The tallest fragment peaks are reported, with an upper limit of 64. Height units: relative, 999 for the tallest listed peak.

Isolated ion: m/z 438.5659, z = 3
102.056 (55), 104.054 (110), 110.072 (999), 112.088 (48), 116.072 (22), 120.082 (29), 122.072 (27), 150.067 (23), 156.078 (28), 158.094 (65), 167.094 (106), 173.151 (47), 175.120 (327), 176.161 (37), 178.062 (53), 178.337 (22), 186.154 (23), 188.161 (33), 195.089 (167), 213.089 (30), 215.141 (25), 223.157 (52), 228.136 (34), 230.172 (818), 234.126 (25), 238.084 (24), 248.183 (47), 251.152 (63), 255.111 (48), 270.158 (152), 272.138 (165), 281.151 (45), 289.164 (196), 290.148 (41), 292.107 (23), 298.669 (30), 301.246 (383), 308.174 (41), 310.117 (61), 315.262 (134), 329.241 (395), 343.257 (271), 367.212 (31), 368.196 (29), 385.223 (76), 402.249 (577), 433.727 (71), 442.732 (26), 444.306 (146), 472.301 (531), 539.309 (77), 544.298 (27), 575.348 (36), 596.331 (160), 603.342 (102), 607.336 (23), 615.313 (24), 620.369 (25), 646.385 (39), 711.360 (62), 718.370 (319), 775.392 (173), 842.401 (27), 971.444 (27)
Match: [TMT6plex]-LEMDGHLNR
Confidence in the match: 0.99
Modifications: a TMT 6/10/11-plex tag on the N-terminus | Formula: C52[13C]4H93N16[15N]O17S | Calculated monoisotopic mass: 1312.6761 Da | Mass error: -0.1 ppm | Cleavages seen: 8 of 8 | Source protein: 45 kDa calcium-binding protein (SDF4, Q9BRK5) | Protein positions: 67-75 | Species: Homo sapiens | Residues the ladder does not order: none
Annotation: 102.056: imm E | 104.054: imm M | 110.072: imm H | 112.088: imm R-NH3 | 158.094: y1-NH3 | 167.094: int(GH-CO) | 175.120: y1 | 195.089: int(GH) | 223.157: int(HL-CO) | 228.136: int(LN) | 230.172: whole tag | 251.152: int(HL) | 270.158: y4++ | 272.138: y2-NH3 | 289.164: y2 | 298.669: y5++ | 308.174: int(GHL) | 310.117: int(DGH) | 315.262: a1 | 343.257: b1 | 385.223: y3-NH3 | 402.249: y3 | 444.306: a2 | 472.301: b2 | 539.309: y4 | 575.348: a3 | 596.331: y5 | 603.342: b3 | 711.360: y6 | 718.370: b4 | 775.392: b5 | 842.401: y7 | 971.444: y8

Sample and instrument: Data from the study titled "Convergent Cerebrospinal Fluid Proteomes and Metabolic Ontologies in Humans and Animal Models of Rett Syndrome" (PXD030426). The study covers Homo sapiens and Rattus norvegicus. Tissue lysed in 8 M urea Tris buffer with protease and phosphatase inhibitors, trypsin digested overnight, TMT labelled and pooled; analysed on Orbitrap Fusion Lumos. The peptides come from proteins digested with trypsin. Instrument: Orbitrap Fusion Lumos (fragmentation by HCD).